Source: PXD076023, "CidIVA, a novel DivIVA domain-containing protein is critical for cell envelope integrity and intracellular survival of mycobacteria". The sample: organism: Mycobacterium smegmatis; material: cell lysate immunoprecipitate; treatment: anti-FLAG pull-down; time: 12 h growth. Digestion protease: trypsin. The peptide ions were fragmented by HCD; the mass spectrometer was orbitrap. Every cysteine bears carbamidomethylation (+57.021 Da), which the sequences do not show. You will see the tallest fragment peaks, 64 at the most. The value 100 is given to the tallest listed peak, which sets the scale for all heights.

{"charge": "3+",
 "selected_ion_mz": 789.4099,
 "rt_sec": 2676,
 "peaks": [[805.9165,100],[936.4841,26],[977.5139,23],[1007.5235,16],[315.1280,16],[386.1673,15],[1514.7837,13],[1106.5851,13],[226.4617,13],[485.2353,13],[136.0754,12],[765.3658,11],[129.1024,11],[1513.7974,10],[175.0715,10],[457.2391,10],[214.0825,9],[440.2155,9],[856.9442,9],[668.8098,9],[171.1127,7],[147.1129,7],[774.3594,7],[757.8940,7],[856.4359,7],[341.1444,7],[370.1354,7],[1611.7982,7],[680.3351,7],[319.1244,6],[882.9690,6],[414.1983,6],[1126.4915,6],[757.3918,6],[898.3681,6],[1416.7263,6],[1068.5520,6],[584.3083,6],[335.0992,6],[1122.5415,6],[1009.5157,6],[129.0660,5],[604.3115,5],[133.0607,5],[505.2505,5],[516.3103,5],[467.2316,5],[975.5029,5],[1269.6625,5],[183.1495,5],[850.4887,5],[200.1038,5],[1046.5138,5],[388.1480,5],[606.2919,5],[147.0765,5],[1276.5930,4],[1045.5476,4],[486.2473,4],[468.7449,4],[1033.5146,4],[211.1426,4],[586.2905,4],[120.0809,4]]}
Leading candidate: AGADAVVATPPFYVAPHADEVIR, 99%
Calculated monoisotopic mass: 2365.2066 Da
Intensity explained: 55%
Bond coverage: 15 of 22
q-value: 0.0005
Annotation: 516.3103 = y4, 936.4841 = y8, 468.7449 = y8^2+, 1007.5235 = y9, 1106.5851 = y10, 1269.6625 = y11, 1416.7263 = y12, 1513.7974 = y13, 757.3918 = y13^2+, 805.9165 = y14^2+, 856.4359 = y15^2+, 129.0660 = b2, 200.1038 = b3, 315.1280 = b4, 386.1673 = b5, 485.2353 = b6, 584.3083 = b7, 882.9690 = y16-H2O^2+, 467.2316 = b6-H2O, 457.2391 = a6, 171.1127 = int(AV), 604.3115 = int(PPFYV), 120.0809 = immonium F, 136.0754 = immonium Y, 757.8940 = y13^2+ isotope, 856.9442 = y15^2+ isotope